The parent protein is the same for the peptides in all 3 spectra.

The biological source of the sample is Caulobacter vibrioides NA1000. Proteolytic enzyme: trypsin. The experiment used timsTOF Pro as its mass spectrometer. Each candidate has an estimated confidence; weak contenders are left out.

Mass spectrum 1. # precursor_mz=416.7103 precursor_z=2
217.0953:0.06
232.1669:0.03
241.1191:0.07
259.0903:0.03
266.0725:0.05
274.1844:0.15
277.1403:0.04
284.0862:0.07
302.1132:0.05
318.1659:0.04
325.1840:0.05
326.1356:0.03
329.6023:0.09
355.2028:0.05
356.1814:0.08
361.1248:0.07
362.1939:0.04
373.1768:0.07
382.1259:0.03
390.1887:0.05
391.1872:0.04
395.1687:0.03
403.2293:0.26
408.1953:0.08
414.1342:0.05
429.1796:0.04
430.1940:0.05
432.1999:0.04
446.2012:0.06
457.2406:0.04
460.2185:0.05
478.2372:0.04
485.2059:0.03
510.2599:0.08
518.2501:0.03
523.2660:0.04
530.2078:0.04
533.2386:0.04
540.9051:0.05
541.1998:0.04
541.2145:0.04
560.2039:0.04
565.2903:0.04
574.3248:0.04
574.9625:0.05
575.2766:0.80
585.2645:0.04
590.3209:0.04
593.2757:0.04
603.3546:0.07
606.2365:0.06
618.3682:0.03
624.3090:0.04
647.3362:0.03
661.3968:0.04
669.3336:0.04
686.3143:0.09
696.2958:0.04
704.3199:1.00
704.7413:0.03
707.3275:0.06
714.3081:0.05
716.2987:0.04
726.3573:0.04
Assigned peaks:
* 241.1191 = b(2)-NH3+
* 274.1844 = y(2)+
* 403.2293 = y(3)+
* 408.1953 = parent-NH3++
* 430.1940 = b(4)+
* 518.2501 = y(4)+
* 541.2145 = b(5)-H2O+
* 575.2766 = y(5)+
* 686.3143 = y(6)-H2O+
* 704.3199 = y(6)+
Proposed peptide: KEGDEVR (0.99)

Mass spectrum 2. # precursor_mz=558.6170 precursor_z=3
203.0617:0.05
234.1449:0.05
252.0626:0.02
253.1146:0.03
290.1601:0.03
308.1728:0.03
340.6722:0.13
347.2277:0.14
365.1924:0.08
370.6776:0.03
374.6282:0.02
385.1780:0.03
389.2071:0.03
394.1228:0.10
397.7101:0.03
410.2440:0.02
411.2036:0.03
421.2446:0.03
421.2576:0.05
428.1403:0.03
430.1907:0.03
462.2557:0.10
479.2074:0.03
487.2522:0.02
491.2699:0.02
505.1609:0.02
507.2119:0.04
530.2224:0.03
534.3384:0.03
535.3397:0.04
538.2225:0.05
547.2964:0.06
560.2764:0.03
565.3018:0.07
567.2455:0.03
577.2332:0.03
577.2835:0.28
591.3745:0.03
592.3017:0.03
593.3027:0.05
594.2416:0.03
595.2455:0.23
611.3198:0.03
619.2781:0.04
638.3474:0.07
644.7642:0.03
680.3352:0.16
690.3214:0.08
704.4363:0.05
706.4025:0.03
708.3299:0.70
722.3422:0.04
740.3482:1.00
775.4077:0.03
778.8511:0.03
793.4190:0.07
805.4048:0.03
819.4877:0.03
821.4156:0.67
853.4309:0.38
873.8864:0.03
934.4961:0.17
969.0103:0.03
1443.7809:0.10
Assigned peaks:
* 234.1449 = y(2)+
* 308.1728 = int(GLH)
* 347.2277 = y(3)+
* 365.1924 = int(GLHG)
* 370.6776 = y(6)++
* 394.1228 = int(YDD)
* 421.2576 = int(LHGL)
* 462.2557 = y(4)+
* 507.2119 = int(IYDD)
* 538.2225 = b(5)+
* 577.2332 = b(6)-H2O+
* 577.2835 = y(5)+
* 595.2455 = b(6)+
* 680.3352 = a(7)+
* 690.3214 = b(7)-H2O+
* 708.3299 = b(7)+
* 722.3422 = y(6)-H2O+
* 740.3482 = y(6)+
* 793.4190 = a(8)+
* 821.4156 = b(8)+
* 853.4309 = y(7)+
* 934.4961 = b(9)+
* 1443.7809 = y(13)+
Proposed peptide: DN[+0.9840]GLHGLIIYDDLSK (0.95)

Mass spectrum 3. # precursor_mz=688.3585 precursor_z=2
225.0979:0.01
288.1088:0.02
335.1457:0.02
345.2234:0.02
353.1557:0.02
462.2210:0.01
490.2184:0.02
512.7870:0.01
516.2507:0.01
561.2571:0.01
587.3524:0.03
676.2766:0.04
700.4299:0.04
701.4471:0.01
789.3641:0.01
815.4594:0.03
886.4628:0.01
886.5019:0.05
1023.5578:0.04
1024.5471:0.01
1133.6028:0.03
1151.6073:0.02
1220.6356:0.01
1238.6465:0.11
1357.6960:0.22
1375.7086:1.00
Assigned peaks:
* 225.0979 = b(2)+
* 335.1457 = b(3)-H2O+
* 345.2234 = y(3)+
* 353.1557 = b(3)+
* 462.2210 = a(4)+
* 490.2184 = b(4)+
* 516.2507 = b(9)++
* 561.2571 = b(5)+
* 587.3524 = y(5)+
* 676.2766 = b(6)+
* 700.4299 = y(6)+
* 789.3641 = b(7)+
* 815.4594 = y(7)+
* 886.5019 = y(8)+
* 1023.5578 = y(9)+
* 1133.6028 = y(10)-H2O+
* 1151.6073 = y(10)+
* 1220.6356 = y(11)-H2O+
* 1238.6465 = y(11)+
* 1375.7086 = parent+
Proposed peptide: HSQHADLLEGIR (0.99)

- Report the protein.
  ATP synthase subunit alpha (atpA, B8H5I2).

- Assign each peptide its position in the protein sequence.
  KEGDEVR (84-90), DNGLHGLIIYDDLSK (260-274), HSQHADLLEGIR (474-485).

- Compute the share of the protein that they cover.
  34 out of 510 residues (7%).